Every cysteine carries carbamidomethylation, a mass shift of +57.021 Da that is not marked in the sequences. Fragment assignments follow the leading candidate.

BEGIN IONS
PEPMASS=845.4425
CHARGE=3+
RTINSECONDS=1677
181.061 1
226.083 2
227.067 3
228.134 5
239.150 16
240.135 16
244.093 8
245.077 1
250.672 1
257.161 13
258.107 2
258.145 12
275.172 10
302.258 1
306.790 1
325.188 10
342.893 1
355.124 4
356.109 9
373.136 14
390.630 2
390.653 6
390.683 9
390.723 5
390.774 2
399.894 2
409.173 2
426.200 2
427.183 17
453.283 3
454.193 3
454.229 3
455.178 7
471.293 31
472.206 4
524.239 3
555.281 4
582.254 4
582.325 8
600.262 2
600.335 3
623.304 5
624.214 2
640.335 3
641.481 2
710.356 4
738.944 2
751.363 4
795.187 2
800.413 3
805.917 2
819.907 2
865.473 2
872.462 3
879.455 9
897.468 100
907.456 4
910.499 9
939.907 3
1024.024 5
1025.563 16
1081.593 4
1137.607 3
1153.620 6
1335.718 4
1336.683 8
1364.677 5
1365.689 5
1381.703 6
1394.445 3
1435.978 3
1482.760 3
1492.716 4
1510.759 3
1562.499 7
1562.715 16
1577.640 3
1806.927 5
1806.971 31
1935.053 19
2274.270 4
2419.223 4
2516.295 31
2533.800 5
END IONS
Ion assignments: 226.083 (b2-H2O), 227.067 (b2-NH3), 228.134 (int VQ), 244.093 (b2), 245.077 (int DE), 257.161 (y2-H2O), 258.107 (int QE), 258.145 (y2-NH3), 275.172 (y2), 325.188 (int PVQ), 355.124 (b3-H2O), 356.109 (b3-NH3), 373.136 (b3), 427.183 (int PAEE), 453.283 (y4-H2O), 454.193 (b4-H2O), 454.229 (b8-NH3(2+)), 455.178 (b4-NH3), 471.293 (y4), 472.206 (b4), 524.239 (int PAEEP), 555.281 (int PVQET), 582.254 (b5-H2O), 582.325 (y5-H2O), 600.262 (b5), 600.335 (y5), 623.304 (int PAEEPV), 710.356 (b6-H2O), 800.413 (y7), 805.917 (y14(2+)), 879.455 (y8-H2O), 897.468 (y8), 907.456 (b8-NH3), 1025.563 (y9), 1081.593 (y19(2+)), 1137.607 (y20-NH3(2+)), 1153.620 (y10), 1335.718 (y12-H2O), 1364.677 (b12-NH3), 1365.689 (b12-NH3 isotope), 1381.703 (b12), 1492.716 (b13-NH3), 1806.971 (y16), 1935.053 (y17)
Shortlist:
1. QDEVQKPVQETVQKPAEEPVQK | 99%
Elemental formula: C109H180N30O39 | Monoisotopic mass: 2533.3024 Da | Matched intensity: 67% | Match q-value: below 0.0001 | Protein: Hsp70 family protein (FUT82_10925, A0A0B7GT10) | Observed mass: 2533.306 Da

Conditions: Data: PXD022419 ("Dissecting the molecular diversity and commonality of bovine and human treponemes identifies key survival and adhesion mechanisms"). Sample conditions: organism: Treponema phagedenis; material: cell pellet. Proteolysis: trypsin. Instrument: Q Exactive.